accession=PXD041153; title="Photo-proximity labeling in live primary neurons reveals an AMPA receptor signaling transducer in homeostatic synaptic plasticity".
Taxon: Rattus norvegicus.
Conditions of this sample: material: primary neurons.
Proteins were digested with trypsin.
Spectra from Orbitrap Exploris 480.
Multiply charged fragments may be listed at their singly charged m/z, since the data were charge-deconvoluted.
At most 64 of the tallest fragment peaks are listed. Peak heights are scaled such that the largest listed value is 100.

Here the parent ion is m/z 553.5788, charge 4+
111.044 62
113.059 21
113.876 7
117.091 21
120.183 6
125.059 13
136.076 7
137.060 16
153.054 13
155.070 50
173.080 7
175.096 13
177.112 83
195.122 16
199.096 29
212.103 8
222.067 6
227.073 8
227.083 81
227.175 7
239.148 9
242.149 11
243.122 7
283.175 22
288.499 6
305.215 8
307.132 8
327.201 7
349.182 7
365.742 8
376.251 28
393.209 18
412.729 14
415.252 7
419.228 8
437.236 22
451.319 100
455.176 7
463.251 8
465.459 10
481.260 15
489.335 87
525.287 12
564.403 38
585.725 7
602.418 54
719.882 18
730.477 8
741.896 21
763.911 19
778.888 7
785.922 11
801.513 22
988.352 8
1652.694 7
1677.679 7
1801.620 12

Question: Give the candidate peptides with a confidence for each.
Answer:
1. [TMTpro]-ALLQAILQTEDM[Oxidation]LK[TMTpro]	high, 99%

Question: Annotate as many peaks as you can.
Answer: 305.215 is tag ion, 376.251 is b1, 451.319 is y1, 489.335 is b2, 564.403 is y2, 602.418 is b3, 730.477 is b4, 801.513 is b5